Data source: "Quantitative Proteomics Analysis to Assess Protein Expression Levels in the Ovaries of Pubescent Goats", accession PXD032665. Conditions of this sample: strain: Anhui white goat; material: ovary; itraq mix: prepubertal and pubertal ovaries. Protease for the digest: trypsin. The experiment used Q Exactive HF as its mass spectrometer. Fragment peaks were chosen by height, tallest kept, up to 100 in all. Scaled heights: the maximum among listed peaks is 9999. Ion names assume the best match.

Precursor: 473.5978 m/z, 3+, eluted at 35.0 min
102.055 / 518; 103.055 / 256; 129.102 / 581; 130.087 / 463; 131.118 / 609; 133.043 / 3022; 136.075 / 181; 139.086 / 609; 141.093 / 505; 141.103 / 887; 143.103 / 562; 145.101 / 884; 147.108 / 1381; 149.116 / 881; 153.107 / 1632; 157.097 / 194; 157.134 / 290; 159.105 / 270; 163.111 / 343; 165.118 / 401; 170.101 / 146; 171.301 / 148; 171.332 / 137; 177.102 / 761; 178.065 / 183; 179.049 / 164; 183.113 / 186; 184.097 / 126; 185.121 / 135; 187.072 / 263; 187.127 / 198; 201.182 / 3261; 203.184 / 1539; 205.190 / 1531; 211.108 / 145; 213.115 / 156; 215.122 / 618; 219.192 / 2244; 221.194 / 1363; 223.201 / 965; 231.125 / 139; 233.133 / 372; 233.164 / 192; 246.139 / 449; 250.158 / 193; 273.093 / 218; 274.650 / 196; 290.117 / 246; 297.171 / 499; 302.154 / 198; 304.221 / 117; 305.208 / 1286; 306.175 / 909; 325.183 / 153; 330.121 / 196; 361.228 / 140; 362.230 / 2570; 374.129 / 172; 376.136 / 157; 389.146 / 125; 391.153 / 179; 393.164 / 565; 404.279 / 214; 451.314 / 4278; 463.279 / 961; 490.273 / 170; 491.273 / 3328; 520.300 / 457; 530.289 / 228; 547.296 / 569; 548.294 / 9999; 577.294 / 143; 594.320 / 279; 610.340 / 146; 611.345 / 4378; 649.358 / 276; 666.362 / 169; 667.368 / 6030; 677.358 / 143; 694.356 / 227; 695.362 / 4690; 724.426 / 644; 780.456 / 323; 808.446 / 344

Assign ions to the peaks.
451.314 = y1 | 611.345 = y2 | 306.175 = y2^2 | 724.426 = y3 | 362.230 = b1 | 491.273 = b2 | 548.294 = b3 | 695.362 = b4 | 808.446 = b5 | 594.320 = y2-NH3 | 530.289 = b3-H2O | 463.279 = a2 | 520.300 = a3 | 667.368 = a4 | 187.072 = internal-EG | 102.055 = immonium E | 133.043 = immonium C(cam) | 305.208 = tag ion

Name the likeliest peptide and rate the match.
  [+304.2054]-GEGFLC[+57.0215]K[+304.2054] - near certain, 99%

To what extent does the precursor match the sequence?
The calculated m/z comes out at 473.6022, for an error of -9.4 ppm.

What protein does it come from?
Complement factor I (CFI, A0A452DTU9), residues 331 to 337 (not unique: other genes encoding it, 1).

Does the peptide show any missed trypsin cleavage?
It has none.